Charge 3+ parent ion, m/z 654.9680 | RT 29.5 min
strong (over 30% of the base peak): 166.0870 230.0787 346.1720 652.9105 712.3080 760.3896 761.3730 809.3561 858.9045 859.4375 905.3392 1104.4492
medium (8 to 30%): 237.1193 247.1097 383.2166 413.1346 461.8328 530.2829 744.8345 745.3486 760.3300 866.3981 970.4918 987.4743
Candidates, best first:
1) VM[Oxidation]VEGEDEAQVTEFAHR	highly likely, 90%
Chemical formula: C82H127N23O31S | Calculated mass: 1961.8789 Da | Error: +1.7 ppm | Explained intensity: 50% | Bond coverage: 7 of 16 | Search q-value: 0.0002 | From protein: Phosphoglucosamine mutase (glmM, Q8X9L2) | Location: 421-437 | Organism: Escherichia coli | Observed mass: 1961.882 Da | Order not fixed by the main ion series: V1-M2, G5-E8, A9-Q10, V11-E13, A15-R17
Marked peaks:
247.1097: b2
346.1720: b3
383.2166: y3
530.2829: y4
712.3080: b7-CH4SO
744.8345: y13++
809.3561: y14++
858.9045: y15++
859.4375: y7
905.3392: b8
1104.4492: b10

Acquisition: Digestion enzyme: trypsin. The mass spectrometer used for acquisition was TripleTOF 5600.